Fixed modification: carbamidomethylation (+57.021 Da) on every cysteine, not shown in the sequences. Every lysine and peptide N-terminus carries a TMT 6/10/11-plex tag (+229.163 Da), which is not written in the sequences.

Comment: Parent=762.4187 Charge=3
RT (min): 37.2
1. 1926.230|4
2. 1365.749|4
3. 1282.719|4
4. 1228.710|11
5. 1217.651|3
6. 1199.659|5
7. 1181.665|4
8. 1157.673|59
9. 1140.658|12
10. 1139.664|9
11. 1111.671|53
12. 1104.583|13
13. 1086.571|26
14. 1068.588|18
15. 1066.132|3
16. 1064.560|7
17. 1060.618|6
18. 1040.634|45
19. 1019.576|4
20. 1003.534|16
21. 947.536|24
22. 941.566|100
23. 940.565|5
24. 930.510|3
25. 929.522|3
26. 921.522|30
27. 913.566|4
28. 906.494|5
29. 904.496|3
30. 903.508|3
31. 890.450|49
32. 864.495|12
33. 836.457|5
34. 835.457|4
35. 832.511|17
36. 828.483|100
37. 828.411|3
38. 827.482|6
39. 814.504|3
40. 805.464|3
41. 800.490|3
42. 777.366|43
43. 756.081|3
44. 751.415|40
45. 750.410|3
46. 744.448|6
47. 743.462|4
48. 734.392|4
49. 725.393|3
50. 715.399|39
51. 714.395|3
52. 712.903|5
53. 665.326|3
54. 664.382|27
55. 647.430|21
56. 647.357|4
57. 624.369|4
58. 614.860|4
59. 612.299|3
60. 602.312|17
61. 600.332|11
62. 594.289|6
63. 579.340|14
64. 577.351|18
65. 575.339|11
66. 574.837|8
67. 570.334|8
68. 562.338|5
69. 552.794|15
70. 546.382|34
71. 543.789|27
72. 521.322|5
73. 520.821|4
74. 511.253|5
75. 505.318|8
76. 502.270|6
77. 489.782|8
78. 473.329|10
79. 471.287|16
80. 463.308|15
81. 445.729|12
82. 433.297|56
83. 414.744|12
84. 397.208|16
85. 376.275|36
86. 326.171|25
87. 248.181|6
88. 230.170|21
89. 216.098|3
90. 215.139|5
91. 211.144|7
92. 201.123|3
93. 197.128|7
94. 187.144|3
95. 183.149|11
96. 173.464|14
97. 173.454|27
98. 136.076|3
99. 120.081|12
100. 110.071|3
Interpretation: EAMTDIITLFGLSSNSK
Confidence in the match: firm, 99%
Alternatives: none in contention
Mods: only the fixed ones; Calculated mass: 2284.2390 Da; Error: -2.1 ppm; Backbone bonds with an ion: 12 of 16; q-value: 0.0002; Organism: Homo sapiens; Neutral mass: 2284.234 Da; Stretches of unproven order: E1-D5
Labelled peaks: 376.275 = y1 +K; 463.308 = y2 +S; 577.351 = y3 +N; 664.382 = y4 +S; 751.415 = y5 +S; 864.495 = y6 +L; 921.522 = y7 +G; 1068.588 = y8 +F; 1181.665 = y9 +L; 1282.719 = y10 +T; 777.366 = b5; 890.450 = b6 +I; 1003.534 = b7 +I; 1104.583 = b8 +T; 647.357 = y4-NH3; 734.392 = y5-NH3; 903.508 = y7-H2O; 904.496 = y7-NH3; 1086.571 = b8-H2O; 1199.659 = b9-H2O; 120.081 = immonium F; 230.170 = tag ion

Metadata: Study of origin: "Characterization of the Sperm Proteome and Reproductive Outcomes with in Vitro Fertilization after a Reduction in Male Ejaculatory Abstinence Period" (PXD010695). Taxon: Homo sapiens. Sample details: material: sperm from semen; clinical group: normal. The protein sample was treated with trypsin for digestion. Spectra from Orbitrap Fusion, fragmentation method HCD.